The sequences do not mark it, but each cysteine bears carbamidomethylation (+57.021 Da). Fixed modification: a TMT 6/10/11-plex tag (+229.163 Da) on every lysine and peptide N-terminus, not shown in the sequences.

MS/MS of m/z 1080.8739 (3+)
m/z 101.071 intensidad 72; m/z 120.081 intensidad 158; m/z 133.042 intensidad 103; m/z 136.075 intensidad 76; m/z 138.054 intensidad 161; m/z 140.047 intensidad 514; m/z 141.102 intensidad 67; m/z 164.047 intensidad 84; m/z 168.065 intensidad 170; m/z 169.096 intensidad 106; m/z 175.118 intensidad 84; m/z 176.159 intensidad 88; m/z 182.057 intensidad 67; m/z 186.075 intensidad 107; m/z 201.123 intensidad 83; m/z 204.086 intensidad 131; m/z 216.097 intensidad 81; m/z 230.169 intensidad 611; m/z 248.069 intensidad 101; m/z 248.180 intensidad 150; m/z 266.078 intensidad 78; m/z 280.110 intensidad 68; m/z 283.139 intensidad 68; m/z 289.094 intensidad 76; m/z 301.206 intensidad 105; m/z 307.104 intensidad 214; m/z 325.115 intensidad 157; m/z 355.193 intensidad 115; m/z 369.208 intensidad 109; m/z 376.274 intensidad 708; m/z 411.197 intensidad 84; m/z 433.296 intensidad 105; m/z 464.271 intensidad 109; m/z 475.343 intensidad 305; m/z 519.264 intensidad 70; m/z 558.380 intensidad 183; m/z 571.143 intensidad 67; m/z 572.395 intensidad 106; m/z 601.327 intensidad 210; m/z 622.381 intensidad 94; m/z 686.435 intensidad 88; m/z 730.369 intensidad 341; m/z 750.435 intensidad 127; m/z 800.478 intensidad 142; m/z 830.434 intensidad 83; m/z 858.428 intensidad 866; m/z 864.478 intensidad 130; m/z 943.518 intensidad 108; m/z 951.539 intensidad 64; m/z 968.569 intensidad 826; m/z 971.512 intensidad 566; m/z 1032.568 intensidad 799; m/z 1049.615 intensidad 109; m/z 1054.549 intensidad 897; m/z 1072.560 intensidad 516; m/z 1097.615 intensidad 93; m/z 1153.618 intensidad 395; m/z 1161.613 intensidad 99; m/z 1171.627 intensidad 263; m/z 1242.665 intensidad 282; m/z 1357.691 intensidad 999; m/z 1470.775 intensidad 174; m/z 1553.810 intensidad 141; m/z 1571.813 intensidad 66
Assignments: 1357.69 b_10+, 1054.55 b_7-H2O+, 858.43 b_5+, 968.57 y_7-CH4SO+, 1032.57 y_7+, 376.27 y_1+, 230.17 whole tag, 971.51 b_6+, 1072.56 b_7+, 1153.62 b_8-H2O+, 730.37 b_4+, 475.34 y_2+, 1242.67 b_9+, 1171.63 b_8+, 601.33 b_3+, 558.38 y_3-CH4SO+, 1470.78 b_11+, 120.08 imm(F), 800.48 y_5-CH4SO+, 1553.81 b_12-H2O+, 864.48 y_5+, 750.44 y_4+, 464.27 b_2+, 943.52 a_6+, 169.10 internal PA, 301.21 b_1+, 133.04 imm(C(cam)), 248.07 internal SC, 1161.61 y_8+, 622.38 y_3+, 1097.62 y_8-CH4SO+, 686.44 y_4-CH4SO+, 411.20 internal PANQ, 201.12 internal TV, 830.43 a_5+, 216.10 internal TN, 136.08 imm(Y), 101.07 imm(Q), 283.14 internal PAN, 141.10 internal PA-CO, 1571.81 b_12+
Interpretation: AYHEQLTVADITNSCFEPANQM(ox)VK
Posterior probability: 0.99
Could also be: n/a
Mods: oxidation on M22 | Elemental formula: C135[13C]8H224N34[15N]2O45S2 | Calculated monoisotopic mass: 3239.5997 Da | Error: +0.1 ppm | Share of listed intensity explained: 80% | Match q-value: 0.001 | Order not shown by the fragments: N13-F16, P18-A19

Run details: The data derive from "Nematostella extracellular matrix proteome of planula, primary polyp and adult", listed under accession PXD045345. Species: Nematostella vectensis. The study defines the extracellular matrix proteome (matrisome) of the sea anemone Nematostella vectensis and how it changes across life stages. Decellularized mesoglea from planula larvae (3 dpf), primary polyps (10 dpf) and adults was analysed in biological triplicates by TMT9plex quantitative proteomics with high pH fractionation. The proteins had been digested by trypsin. The data come from Q Exactive.